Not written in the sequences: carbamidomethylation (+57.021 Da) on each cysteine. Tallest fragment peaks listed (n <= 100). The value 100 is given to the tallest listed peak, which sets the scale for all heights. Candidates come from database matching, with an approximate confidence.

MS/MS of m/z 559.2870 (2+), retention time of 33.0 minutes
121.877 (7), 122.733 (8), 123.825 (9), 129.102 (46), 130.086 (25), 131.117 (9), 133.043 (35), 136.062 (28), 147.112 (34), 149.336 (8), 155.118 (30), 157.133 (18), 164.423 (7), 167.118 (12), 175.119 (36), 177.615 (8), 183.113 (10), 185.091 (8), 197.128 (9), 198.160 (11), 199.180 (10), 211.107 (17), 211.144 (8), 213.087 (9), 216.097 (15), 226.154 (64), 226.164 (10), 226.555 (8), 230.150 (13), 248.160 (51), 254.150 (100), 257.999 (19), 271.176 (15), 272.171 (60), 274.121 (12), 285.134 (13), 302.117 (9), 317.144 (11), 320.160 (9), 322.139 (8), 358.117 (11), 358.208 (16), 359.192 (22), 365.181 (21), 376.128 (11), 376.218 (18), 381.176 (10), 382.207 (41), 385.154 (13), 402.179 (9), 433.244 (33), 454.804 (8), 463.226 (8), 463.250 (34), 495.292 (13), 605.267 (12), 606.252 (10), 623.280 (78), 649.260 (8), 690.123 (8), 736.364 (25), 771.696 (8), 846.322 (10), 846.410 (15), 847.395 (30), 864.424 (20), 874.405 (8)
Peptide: [Delta:H(2)C(2)]-INQLCSQTK (90%)
PTMs: an acetaldehyde adduct on the N-terminus
Calculated monoisotopic mass: 1116.5597 Da
Share of listed intensity explained: 60%
Cleavages seen: 7 of 8
Protein: Gamma-interferon-inducible protein 16 (IFI16, Q16666)
Species: Homo sapiens
Precursor neutral mass: 1116.559 Da
Order not fixed by the main ion series: I1-N2
Peak assignments:
* 129.10 = y1-H2O
* 130.09 = y1-NH3
* 133.04 = immonium C(cam)
* 147.11 = y1
* 216.10 = SQ internal
* 226.15 = a2
* 230.15 = y2-H2O
* 248.16 = y2
* 254.15 = b2
* 274.12 = LC internal
* 317.14 = SQT internal
* 358.12 = CSQ-H2O internal
* 358.21 = y3-H2O
* 359.19 = y3-NH3
* 365.18 = b3-NH3
* 376.13 = CSQ internal
* 376.22 = y3
* 382.21 = b3
* 402.18 = QLC internal
* 463.25 = y4
* 495.29 = b4
* 605.27 = y5-H2O
* 606.25 = y5-NH3
* 623.28 = y5
* 736.36 = y6
* 846.41 = y7-H2O
* 847.40 = y7-NH3
* 864.42 = y7

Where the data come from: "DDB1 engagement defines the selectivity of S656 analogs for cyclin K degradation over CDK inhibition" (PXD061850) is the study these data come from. Origin (species): Homo sapiens. The study characterises S656, a molecular glue degrader that drives CRL4-dependent degradation of cyclin K, found in a phenotypic screen of primary acute myeloid leukemia specimens. Whole-proteome mass spectrometry compared OCI-AML5 cells treated for 5 hours with 8 µM S656 or DMSO vehicle in biological triplicate. Experimental condition: strain: OCI-AML5; material: cells. Cleavage enzyme: trypsin. MS instrument: Q Exactive HF | fragmentation: HCD.